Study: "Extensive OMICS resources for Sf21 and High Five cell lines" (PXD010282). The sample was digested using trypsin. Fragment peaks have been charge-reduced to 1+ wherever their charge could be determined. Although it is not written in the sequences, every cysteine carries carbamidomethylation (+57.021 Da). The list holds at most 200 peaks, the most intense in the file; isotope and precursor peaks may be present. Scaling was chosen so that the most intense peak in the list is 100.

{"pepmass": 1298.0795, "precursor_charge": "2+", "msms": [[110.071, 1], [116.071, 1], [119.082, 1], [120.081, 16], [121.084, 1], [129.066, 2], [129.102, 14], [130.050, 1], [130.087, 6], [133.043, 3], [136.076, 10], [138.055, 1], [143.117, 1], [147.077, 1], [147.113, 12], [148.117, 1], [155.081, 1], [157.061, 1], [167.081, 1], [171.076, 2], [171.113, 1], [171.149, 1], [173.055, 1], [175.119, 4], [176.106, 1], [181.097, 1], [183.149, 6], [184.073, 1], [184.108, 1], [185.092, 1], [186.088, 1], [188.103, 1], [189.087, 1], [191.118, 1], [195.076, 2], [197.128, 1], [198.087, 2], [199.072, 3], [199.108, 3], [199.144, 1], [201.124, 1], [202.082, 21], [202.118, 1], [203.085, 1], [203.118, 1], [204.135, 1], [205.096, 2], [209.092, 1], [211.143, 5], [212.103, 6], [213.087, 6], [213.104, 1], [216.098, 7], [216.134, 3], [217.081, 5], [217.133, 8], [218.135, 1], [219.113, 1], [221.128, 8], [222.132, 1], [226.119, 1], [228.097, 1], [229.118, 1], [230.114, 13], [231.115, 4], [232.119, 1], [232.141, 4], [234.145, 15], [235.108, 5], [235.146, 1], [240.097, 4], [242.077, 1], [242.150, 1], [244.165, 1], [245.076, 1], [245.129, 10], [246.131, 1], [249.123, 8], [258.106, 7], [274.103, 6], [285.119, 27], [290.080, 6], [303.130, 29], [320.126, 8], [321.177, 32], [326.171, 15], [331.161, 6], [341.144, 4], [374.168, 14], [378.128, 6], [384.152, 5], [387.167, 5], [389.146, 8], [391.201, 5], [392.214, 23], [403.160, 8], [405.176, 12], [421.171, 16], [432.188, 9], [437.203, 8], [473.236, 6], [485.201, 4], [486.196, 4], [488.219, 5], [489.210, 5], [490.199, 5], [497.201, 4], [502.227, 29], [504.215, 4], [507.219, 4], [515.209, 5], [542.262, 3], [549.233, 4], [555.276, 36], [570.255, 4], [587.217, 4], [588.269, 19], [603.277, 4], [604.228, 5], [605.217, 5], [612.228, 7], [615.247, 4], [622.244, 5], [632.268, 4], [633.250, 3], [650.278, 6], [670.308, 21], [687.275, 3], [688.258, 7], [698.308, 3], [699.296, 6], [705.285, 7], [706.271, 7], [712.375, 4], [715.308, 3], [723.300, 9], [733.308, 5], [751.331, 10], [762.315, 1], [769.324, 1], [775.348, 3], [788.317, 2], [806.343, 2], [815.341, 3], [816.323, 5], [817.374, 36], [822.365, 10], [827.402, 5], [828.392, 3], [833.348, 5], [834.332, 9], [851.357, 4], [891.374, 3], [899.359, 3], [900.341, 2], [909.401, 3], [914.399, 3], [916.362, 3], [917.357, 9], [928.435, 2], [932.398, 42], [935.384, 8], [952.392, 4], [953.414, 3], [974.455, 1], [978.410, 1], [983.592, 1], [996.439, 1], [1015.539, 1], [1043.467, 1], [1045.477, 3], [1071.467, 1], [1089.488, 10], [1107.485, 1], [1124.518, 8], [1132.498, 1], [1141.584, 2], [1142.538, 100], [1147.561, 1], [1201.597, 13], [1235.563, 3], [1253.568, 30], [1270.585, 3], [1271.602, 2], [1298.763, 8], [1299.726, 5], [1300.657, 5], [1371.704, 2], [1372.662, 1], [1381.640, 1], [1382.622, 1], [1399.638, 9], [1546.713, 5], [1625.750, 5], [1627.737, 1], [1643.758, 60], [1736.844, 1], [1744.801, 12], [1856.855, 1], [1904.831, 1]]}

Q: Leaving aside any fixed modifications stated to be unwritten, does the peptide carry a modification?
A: No, none to report.

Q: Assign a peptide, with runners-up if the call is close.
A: SNTFGDTQTPFEQPIDFDYASSK
ID confidence: very high, 99%

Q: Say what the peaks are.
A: 1142.538 y10; 1643.758 y14; 932.398 y8; 817.374 y7; 555.276 y5; 321.177 y3; 1253.568 y11-NH3; 303.130 b3; 502.227 int. PFEQ; 285.119 b3-H2O; 392.214 y4; 670.308 y6; 202.082 b2; 588.269 int. PIDFD; 421.171 int. TFGD; 120.081 imm F; 326.171 int. PID; 234.145 y2; 129.102 y1-H2O; 230.114 int. TQ; 1744.801 y15; 147.113 y1; 405.176 int. FEQ; 136.076 imm Y; 245.129 int. PF; 751.331 int. PIDFDY; 723.300 b7; 1399.638 y12; 834.332 b8-NH3; 432.188 b4-H2O; 217.133 int. PF-CO; 221.128 int. TF-CO; 249.123 int. TF; 935.384 b9-NH3; 1124.518 y10-H2O; 320.126 int. FGD; 705.285 b7-H2O; 258.106 int. EQ; 706.271 b7-NH3; 216.098 int. NT; 473.236 int. PIDF; 183.149 int. PI-CO; 331.161 int. TQT; 130.087 y1-NH3; 274.103 int. GDT; 212.103 int. TQ-H2O; 378.128 int. DFD; 622.244 b6; 1625.750 y14-H2O; 833.348 b8-H2O; 490.199 b5-NH3; 1546.713 y13; 387.167 int. FEQ-H2O; 605.217 b6-NH3; 217.081 int. DT; 489.210 b5-H2O; 235.108 int. YA; 211.143 int. PI; 231.115 int. TF-H2O; 497.201 int. FDYA; 952.392 b9; 851.357 b8; 507.219 b5; 240.097 int. EQ-H2O; 199.072 int. DT-H2O; 1270.585 y11; 216.134 y2-H2O; 1045.477 y9; 199.108 int. TP; 914.399 y8-H2O; 205.096 int. FG; 198.087 int. NT-H2O; 222.132 int. TF-CO iso1; 171.113 int. TP-CO; 1382.622 y12-NH3; 189.087 int. DT-CO; 226.119 int. QP; 121.084 imm F iso1; 1381.640 y12-H2O; 246.131 int. PF iso1; 203.085 b2 iso1; 229.118 int. ID; 235.146 y2 iso1; 184.073 b2-H2O; 181.097 int. TP-H2O; 202.118 int. TQ-CO; 218.135 int. PF-CO iso1; 201.124 int. ID-CO; 213.104 int. TQ-H2O iso1; 148.117 y1 iso1; 188.103 int. NT-CO; 173.055 int. GD; 232.119 int. TF-H2O iso1

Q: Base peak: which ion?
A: Ion y10 is the peak at m/z 1142.538: the last 10 residues (PIDFDYASSK), charge 1+.

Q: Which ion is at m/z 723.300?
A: m/z 723.300 corresponds to b7, i.e. the first 7 residues (SNTFGDT), charge 1+.

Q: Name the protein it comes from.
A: SFRICE_017506 (SFRICE_017506, A0A2H1WX13, Spodoptera frugiperda), residues 828 to 850 (not unique: other genes encoding it, 1).

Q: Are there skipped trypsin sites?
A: None.